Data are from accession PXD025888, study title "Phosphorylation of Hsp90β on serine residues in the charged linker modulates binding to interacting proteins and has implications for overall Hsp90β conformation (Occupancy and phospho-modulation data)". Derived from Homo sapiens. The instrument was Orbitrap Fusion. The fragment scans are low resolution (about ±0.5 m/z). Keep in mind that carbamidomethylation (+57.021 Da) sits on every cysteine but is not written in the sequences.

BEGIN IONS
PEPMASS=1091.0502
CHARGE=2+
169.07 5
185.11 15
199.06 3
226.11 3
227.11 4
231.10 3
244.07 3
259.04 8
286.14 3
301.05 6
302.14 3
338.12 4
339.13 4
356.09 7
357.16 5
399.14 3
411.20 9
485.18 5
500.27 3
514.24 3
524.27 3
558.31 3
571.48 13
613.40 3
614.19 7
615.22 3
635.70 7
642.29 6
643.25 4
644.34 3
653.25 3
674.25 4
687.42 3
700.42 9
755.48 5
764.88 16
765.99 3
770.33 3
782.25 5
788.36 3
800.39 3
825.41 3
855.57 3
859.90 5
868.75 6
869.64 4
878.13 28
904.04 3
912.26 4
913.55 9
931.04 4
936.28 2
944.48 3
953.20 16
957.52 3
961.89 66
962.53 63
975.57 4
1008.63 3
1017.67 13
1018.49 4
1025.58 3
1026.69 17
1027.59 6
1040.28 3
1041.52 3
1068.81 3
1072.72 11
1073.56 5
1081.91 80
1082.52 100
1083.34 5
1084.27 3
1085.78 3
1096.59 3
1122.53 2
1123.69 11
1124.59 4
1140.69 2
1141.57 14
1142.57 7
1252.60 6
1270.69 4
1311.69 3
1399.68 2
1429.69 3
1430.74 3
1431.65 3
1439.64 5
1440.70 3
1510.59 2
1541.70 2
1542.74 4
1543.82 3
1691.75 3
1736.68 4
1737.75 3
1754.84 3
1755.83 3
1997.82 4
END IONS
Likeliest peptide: EEPAPEEEEPLLLQR[Label:13C(6)15N(4)]PER[Label:13C(6)15N(4)] (secure)
Modified residues: a heavy SILAC label on R15 and a heavy SILAC label on R18
Calculated monoisotopic mass: 2180.0864 Da
Mass error: -0.3 ppm
Source protein: U3 small nucleolar RNA-associated protein 14 homolog A (UTP14A, Q9BVJ6)
Protein positions: 490-507
Annotation: y1 185.11 | a2 231.10 | b2 259.04 | b3-H2O 338.12 | b3 356.09 | a4 399.14 | y3 411.20 | b5 524.27 | y9^2 571.48 | b6 653.25 | y5-H2O 687.42 | y11^2 700.42 | y12^2 764.88 | b7 782.25 | y6-H2O 800.39 | y14^2 878.13 | y7-H2O or y15^2 913.55 | y16-H2O^2 953.20 | y16^2 961.89 | y17-H2O^2 1017.67 | y17^2 1026.69 | b9 1040.28 | parent-H2O^2 1081.91 | y9-H2O 1123.69 | y9 1141.57 | y9 isotope 1142.57 | y10-H2O 1252.60 | y10 1270.69 | y11 1399.68 | y14 1754.84 | y14 isotope 1755.83